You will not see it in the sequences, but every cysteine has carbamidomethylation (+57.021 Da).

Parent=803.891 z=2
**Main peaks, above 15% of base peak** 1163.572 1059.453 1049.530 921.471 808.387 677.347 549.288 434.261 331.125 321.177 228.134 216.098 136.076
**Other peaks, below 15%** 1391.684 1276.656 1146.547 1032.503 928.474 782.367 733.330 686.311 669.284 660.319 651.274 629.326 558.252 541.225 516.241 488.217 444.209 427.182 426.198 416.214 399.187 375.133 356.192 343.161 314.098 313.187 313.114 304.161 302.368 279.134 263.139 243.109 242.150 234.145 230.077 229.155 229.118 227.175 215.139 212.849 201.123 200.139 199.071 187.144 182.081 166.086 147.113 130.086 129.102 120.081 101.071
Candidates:
- TNDLNQIMQDISSK, 0.99
Share of listed intensity explained: 80%
Backbone bonds with an ion: 12 of 13
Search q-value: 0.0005
Precursor neutral mass: 1605.767 Da
Residues the ladder does not order: T1-N2
Explained peaks: 331.125 is b3+, 808.387 is y7+, 921.471 is y8+, 321.177 is y3+, 1163.572 is y10+, 216.098 is b2+, 549.288 is y5+, 677.347 is y6+, 1049.530 is y9+, 434.261 is y4+, 228.134 is internal LN, 234.145 is y2+, 669.284 is b6-NH3+, 1032.503 is y9-NH3+, 314.098 is b3-NH3+, 201.123 is internal IS, 416.214 is a4+, 444.209 is b4+, 1276.656 is y11+, 1391.684 is y12+, 243.109 is internal NQ, 147.113 is y1+, 129.102 is y1-H2O+, 541.225 is b5-NH3+, 356.192 is internal LNQ, 686.311 is b6+, 558.252 is b5+, 229.118 is internal DL, 660.319 is y6-NH3+, 242.150 is internal QI, 343.161 is internal NDL, 313.114 is b3-H2O+, 782.367 is b7-NH3+, 230.077 is internal ND, 375.133 is internal MQD, 427.182 is b4-NH3+, 488.217 is internal IMQD, 101.071 is imm Q, 1146.547 is y10-NH3+, 200.139 is internal LN-CO, 130.086 is y1-NH3+, 426.198 is b4-H2O+, 199.071 is b2-NH3+

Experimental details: This sample is of Legionella pneumophila origin. Proteins were subjected to digestion with trypsin. Note that the data were acquired on Q Exactive with HCD fragmentation.